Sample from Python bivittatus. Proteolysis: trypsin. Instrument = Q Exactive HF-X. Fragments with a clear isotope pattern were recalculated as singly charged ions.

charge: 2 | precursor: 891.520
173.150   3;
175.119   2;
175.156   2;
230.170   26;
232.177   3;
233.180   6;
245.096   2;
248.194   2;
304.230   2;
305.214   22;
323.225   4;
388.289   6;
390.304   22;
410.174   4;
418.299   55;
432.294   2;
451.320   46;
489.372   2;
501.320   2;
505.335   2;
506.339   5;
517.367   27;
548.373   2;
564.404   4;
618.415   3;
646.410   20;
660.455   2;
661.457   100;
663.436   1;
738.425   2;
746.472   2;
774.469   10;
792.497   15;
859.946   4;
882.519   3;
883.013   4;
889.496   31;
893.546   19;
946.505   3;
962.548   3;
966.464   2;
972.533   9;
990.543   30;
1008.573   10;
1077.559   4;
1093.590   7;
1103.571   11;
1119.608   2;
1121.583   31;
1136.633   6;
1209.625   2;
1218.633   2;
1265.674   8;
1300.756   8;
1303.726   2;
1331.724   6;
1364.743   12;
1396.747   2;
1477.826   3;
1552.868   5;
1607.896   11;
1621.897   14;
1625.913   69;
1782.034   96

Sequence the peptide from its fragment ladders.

The neutral mass is 1781.025 Da for the 2+ precursor at m/z 891.520.

The y series goes from the C-terminus, and its starting value is water plus a proton (19.018):
y1 451.320: +432.302 = K(+304.21)
y2 564.404: +113.084 = L/I
y3 661.457: +97.053 = P
y4 792.497: +131.040 = M
y5 893.546: +101.049 = T
y6 1008.573: +115.027 = D
y7 1136.633: +128.060 = Q
y8 1265.674: +129.041 = E
y9 1364.743: +99.069 = V
Taking the last y ion from MH+ leaves 417.29 = L/I with the terminal +304.21

b ladder as read from the N-terminus, with a proton (1.007) as the base:
b1 418.299: +417.292 = L/I with the terminal +304.21
b2 517.367: +99.068 = V
b3 646.410: +129.043 = E
b4 774.469: +128.059 = Q
b5 889.496: +115.027 = D
b6 990.543: +101.047 = T
b7 1121.583: +131.040 = M
b8 1218.633: +97.050 = P
b9 1331.724: +113.091 = L/I
Whole peptide (MH+, less water) minus the last b ion: 432.30 = K(+304.21)

The matched sequence, (+304.21)-IVEQDTMPLK(+304.21), has a theoretical mass of 1781.025 Da. These steps cannot tell L from I.

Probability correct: 0.99
Peak annotations:
y1 451.320
y2 564.404
y3 661.457
y4 792.497
y5 893.546
y6 1008.573
y7 1136.633
y8 1265.674
y9 1364.743
b1 418.299
b2 517.367
b3 646.410
b4 774.469
b5 889.496
b6 990.543
b7 1121.583
b8 1218.633
b9 1331.724
y7-NH3 1119.608
b6-H2O 972.533
b7-H2O 1103.571
a1 390.304
a2 489.372
a3 618.415
a4 746.472
a6 962.548
a7 1093.590
a9 1303.726
parent-H2O(2+) 882.519
parent-NH3(2+) 883.013
parent 1782.034
intact tag 305.214